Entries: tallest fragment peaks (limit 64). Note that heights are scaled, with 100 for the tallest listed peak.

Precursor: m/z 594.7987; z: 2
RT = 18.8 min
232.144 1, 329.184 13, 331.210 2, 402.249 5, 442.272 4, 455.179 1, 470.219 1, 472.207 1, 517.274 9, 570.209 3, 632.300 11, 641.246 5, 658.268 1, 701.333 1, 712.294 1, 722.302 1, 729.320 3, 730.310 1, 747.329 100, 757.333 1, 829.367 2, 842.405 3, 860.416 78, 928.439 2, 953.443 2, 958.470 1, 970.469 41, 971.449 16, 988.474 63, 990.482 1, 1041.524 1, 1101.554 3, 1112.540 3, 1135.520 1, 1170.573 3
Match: SIQIN(+0.98)DDAVGR
Assignment confidence: 0.99
Formula: C48H81N15O20
Precursor mass error: +3.9 ppm
Ion assignments: 232.144 y2, 329.184 b3, 331.210 y3, 402.249 y4, 442.272 b4, 472.207 internal QIN(+0.98)D, 517.274 y5, 632.300 y6, 729.320 y7-H2O, 730.310 y7-NH3, 747.329 y7, 842.405 y8-H2O, 860.416 y8, 970.469 y9-H2O, 971.449 y9-NH3, 988.474 y9, 1101.554 y10

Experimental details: Sample: Phytophthora nicotianae. The sample: material: zoospore flagella membrane fraction; time: zoospore stage; medium: V8 liquid medium, then 2% water agar for 7 days, zoospores released in water; extract: membrane-enriched (Mem-PER), SDS-PAGE gel band in-gel tryptic digest. Enzyme: trypsin. Spectra were acquired on timsTOF Pro.